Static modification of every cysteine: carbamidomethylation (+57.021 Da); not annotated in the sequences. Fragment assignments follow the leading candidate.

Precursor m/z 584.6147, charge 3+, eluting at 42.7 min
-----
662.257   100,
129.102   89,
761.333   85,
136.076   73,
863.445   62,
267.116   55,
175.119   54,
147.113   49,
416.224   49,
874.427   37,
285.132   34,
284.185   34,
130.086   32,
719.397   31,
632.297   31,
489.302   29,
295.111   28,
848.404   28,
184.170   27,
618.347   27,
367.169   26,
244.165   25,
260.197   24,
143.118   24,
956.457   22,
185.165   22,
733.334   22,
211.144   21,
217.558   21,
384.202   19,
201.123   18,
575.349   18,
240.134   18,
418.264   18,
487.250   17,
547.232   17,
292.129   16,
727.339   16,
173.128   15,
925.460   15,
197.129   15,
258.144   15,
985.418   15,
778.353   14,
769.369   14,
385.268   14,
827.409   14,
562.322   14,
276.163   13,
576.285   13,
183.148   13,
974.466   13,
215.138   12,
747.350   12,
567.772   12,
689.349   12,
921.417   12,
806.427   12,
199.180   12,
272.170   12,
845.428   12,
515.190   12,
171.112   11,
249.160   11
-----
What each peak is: 129.10 -> y_1-H2O, 130.09 -> y_1-NH3, 147.11 -> y_1, 201.12 -> y_4-NH3²⁺, 260.20 -> y_2, 285.13 -> b_2, 384.20 -> b_3, 418.26 -> y_4, 487.25 -> y_10-H2O²⁺, 489.30 -> y_5, 515.19 -> internal HVM[Dioxidation]D, 547.23 -> b_4, 618.35 -> y_6, 662.26 -> b_5, 719.40 -> y_7, 733.33 -> a_6, 761.33 -> b_6, 806.43 -> y_8, 845.43 -> y_9-H2O, 863.45 -> y_9, 974.47 -> y_10-NH3
Assignment: FHVM[Dioxidation]DVQGSTEASAIK, 90%
Chemical formula: C74H118N20O27S
Precursor mass error: +1.5 ppm
From protein: Protein disulfide-isomerase A4 (Pdia4, P08003)
Residues: 364-379
Protein's organism: Mus musculus
Order taken from the database: F1-H2, S13-A14

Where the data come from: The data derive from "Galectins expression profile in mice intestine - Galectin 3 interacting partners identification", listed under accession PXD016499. Organism(s): Mus musculus. Peptides were produced with trypsin as the protease. Fragmentation was done with HCD.